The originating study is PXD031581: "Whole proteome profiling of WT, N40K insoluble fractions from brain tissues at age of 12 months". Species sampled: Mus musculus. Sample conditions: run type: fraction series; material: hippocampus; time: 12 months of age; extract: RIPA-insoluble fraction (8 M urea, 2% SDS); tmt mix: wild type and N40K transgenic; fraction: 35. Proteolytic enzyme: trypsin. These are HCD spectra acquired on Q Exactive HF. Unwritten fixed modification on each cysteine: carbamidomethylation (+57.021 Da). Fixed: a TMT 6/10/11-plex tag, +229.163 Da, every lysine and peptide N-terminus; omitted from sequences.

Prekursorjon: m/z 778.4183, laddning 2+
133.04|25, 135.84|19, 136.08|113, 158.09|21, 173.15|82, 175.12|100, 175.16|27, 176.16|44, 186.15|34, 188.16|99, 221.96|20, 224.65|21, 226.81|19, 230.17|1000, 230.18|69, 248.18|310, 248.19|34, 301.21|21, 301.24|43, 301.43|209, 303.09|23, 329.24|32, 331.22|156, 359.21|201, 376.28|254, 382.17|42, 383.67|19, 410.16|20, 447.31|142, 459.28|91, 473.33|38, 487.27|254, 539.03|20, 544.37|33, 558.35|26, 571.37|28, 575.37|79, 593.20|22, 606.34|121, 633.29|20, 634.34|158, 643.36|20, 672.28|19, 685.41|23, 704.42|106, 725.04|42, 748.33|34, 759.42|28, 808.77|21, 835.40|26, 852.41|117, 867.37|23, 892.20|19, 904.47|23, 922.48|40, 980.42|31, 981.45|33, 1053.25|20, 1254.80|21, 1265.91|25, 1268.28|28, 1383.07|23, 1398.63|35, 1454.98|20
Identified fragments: y1 (376.28) | y2 (447.31) | y3 (575.37) | y4 (704.42) | y5 (922.48) | b1 (359.21) | b2 (487.27) | b3 (634.34) | b4 (852.41) | b5 (981.45) | y3-17 (558.35) | y5-18 (904.47) | a1 (331.22) | a2 (459.28) | a3 (606.34) | intact tag (230.17)
Candidates, best first:
- EQFW[Dioxidation]EQAK (confidence 0.90)
Mods: dioxidation on W4
Molecular formula: C65[13C]8H108N14[15N]2O21
Theoretical neutral mass: 1554.8084 Da
Bonds covered: 7 of 7
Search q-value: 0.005
Neutral mass: 1554.822 Da
Residues whose order the peaks leave open: none